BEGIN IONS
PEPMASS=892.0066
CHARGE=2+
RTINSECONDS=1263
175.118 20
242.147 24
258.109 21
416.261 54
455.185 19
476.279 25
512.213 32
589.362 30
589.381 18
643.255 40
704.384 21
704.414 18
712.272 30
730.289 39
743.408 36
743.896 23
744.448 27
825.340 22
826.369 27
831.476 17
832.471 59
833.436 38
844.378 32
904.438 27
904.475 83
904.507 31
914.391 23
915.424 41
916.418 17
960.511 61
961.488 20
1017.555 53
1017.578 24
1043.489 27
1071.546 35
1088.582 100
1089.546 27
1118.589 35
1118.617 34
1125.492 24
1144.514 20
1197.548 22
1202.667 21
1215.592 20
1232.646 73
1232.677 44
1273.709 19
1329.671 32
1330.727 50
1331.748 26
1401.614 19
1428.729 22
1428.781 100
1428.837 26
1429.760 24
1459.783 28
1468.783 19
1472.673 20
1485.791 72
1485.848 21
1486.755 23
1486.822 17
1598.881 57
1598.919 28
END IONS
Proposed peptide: ALIGPVNTLAEDLSTLR (prob. 99%)
PTMs: none
Formula: C78H135N21O26
Mass error: +5.6 ppm
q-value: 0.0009
Annotation: 175.118 [y1], 476.279 [y4], 589.362 [y5], 704.384 [y6], 833.436 [y7], 904.475 [y8], 1017.555 [y9], 1118.617 [y10], 1232.646 [y11], 1428.781 [y13], 1485.791 [y14], 743.408 [y14++], 1598.881 [y15], 1468.783 [y14-NH3]

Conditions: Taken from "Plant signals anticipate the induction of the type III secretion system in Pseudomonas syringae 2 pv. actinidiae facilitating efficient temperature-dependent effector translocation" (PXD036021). The material is from Pseudomonas syringae. Proteolysis: trypsin. The peptides were measured on TripleTOF 5600.